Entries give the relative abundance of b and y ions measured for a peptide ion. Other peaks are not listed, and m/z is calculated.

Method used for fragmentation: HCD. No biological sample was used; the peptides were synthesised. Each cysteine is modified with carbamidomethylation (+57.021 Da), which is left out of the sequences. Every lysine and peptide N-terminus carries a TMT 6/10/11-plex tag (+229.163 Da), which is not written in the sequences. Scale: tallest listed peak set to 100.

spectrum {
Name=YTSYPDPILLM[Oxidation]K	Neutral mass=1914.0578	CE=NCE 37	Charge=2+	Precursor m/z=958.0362
peak|MZ|Abund|ion
1|376.276|42|y1
2|393.234|45|b1
3|494.281|35|b2
4|523.311|9|y2
5|581.313|72|b3
6|636.395|9|y3
7|744.377|66|b4
8|749.479|7|y4
9|841.429|3|b5
10|956.456|100|b6
11|959.616|16|y6
12|1053.509|4|b7
13|1166.593|13|b8
14|1171.696|6|y8
15|1279.677|10|b9
16|1392.761|5|b10
17|1522.839|1|y11
}

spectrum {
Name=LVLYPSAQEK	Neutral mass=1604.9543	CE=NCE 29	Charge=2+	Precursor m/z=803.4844
peak|MZ|Abund|ion
1|343.254|26|b1
2|376.276|11|y1
3|442.323|36|b2
4|444.753|3|y6^2+
5|505.318|5|y2
6|526.285|1|y7^2+
7|555.407|52|b3
8|633.377|5|y3
9|704.414|3|y4
10|718.470|73|b4
11|791.446|4|y5
12|888.499|100|y6
13|973.592|1|b7
14|1051.562|34|y7
15|1101.651|2|b8
16|1164.646|27|y8
17|1230.693|6|b9
18|1263.715|23|y9
}

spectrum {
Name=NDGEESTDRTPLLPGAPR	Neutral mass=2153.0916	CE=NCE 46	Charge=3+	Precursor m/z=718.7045
peak|MZ|Abund|ion
1|172.108|2|y3^2+
2|175.119|49|y1
3|249.145|5|y5^2+
4|272.172|33|y2
5|343.209|8|y3
6|344.213|27|b1
7|362.229|5|y7^2+
8|400.230|13|y4
9|459.240|58|b2
10|497.283|100|y5
11|516.262|27|b3
12|539.330|13|y10^2+
13|610.367|19|y6
14|645.304|56|b4
15|667.805|5|b10^2+
16|690.883|4|y13^2+
17|716.331|4|b11^2+
18|723.451|11|y7
19|755.405|2|y14^2+
20|772.873|12|b12^2+
21|774.347|37|b5
22|820.504|61|y8
23|829.415|4|b13^2+
24|848.437|8|y16^2+
25|861.379|13|b6
26|906.452|5|b15^2+
27|921.552|13|y9
28|962.426|5|b7
29|1077.453|19|b8
}

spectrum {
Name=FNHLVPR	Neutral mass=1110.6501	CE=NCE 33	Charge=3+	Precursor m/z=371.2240
peak|MZ|Abund|ion
1|175.119|50|y1
2|272.172|61|y2
3|311.195|9|y5^2+
4|314.674|33|b3^2+
5|368.217|1|y6^2+
6|371.240|83|y3
7|377.239|27|b1
8|484.324|62|y4
9|491.282|100|b2
10|621.383|2|y5
11|628.340|22|b3
}

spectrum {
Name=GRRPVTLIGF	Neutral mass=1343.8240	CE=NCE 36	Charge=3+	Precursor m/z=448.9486
peak|MZ|Abund|ion
1|166.086|100|y1
2|223.108|42|y2
3|300.201|6|b3^2+
4|398.261|6|b5^2+
5|443.293|2|b2
6|448.785|55|b6^2+
7|505.327|87|b7^2+
8|561.869|18|b8^2+
9|590.380|18|b9^2+
10|599.394|6|b3
11|896.563|4|b6
12|1009.647|5|b7
}

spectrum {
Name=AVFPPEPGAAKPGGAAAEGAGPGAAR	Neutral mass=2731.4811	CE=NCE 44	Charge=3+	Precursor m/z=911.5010
peak|MZ|Abund|ion
1|175.119|16|y1
2|246.156|2|y2
3|300.167|3|y7^2+
4|301.207|100|b1
5|317.193|2|y3
6|374.215|1|y4
7|400.276|69|b2
8|464.236|2|y11^2+
9|471.267|6|y5
10|528.289|5|y6
11|547.344|31|b3
12|599.326|3|y7
13|644.397|1|b4
14|656.347|22|y8
15|783.931|1|y16^2+
16|785.390|3|y9
17|856.427|4|y10
18|870.492|3|b6
19|927.464|3|y11
20|932.005|2|y20^2+
21|998.501|2|y12
22|1055.523|4|y13
23|1112.544|5|y14
24|1209.597|32|y15
25|1566.855|1|y16
26|1637.892|1|y17
27|1765.951|1|y19
28|1863.003|2|y20
}

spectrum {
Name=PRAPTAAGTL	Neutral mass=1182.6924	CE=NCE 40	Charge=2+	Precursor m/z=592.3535
peak|MZ|Abund|ion
1|132.102|41|y1
2|233.150|57|y2
3|290.171|5|y3
4|376.734|31|b5^2+
5|412.253|69|b6^2+
6|447.772|72|b7^2+
7|476.282|100|b8^2+
8|483.324|17|b2
9|526.806|30|b9^2+
10|554.361|9|b3
11|630.346|5|y7
12|701.383|2|y8
13|752.462|18|b5
14|823.499|35|b6
15|894.536|26|b7
16|951.557|42|b8
17|1052.605|4|b9
}

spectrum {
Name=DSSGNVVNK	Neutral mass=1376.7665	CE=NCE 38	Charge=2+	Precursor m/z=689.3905
peak|MZ|Abund|ion
1|345.197|58|b1
2|376.276|67|y1
3|432.229|34|b2
4|490.319|74|y2
5|519.261|31|b3
6|589.387|75|y3
7|688.456|27|y4
8|690.326|71|b5
9|789.394|100|b6
10|888.462|73|b7
11|946.552|27|y7
12|1002.505|33|b8
}

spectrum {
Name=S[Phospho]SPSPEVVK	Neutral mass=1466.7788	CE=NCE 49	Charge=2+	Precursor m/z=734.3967
peak|MZ|Abund|ion
1|376.276|100|y1
2|397.169|22|b1
3|475.344|59|y2
4|484.201|2|b2
5|574.413|27|y3
6|703.455|8|y4
7|800.508|25|y5
8|887.540|6|y6
9|984.593|5|y7
}

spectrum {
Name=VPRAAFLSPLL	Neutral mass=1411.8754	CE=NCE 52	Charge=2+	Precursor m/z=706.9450
peak|MZ|Abund|ion
1|132.102|4|y1
2|245.186|16|y2
3|329.239|100|b1
4|342.239|5|y3
5|362.737|13|b5^2+
6|426.291|2|b2
7|436.271|12|b6^2+
8|492.813|3|b7^2+
9|536.329|1|b8^2+
10|582.393|5|b3
11|653.430|2|b4
12|689.423|2|y6
13|724.467|4|b5
14|871.535|6|b6
15|984.619|1|b7
}

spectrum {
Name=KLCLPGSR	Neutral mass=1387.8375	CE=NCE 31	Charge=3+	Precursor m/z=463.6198
peak|MZ|Abund|ion
1|175.119|61|y1
2|208.616|5|y4^2+
3|262.151|2|y2
4|294.218|33|b1^2+
5|319.172|3|y3
6|350.760|20|b2^2+
7|416.225|54|y4
8|430.775|87|b3^2+
9|487.317|100|b4^2+
10|529.309|14|y5
11|535.843|4|b5^2+
12|564.354|59|b6^2+
13|587.428|3|b1
14|607.870|59|b7^2+
15|689.340|19|y6
16|700.512|1|b2
17|802.424|25|y7
18|860.543|3|b3
19|973.627|5|b4
}

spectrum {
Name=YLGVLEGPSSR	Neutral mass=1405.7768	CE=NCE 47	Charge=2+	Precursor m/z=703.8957
peak|MZ|Abund|ion
1|175.119|79|y1
2|262.151|17|y2
3|349.183|5|y3
4|393.234|100|b1
5|446.236|17|y4
6|503.257|95|y5
7|506.318|30|b2
8|563.339|87|b3
9|632.300|7|y6
10|662.407|57|b4
11|745.384|7|y7
12|775.492|16|b5
13|844.452|2|y8
14|901.474|10|y9
15|904.534|6|b6
16|961.556|5|b7
17|1014.558|8|y10
}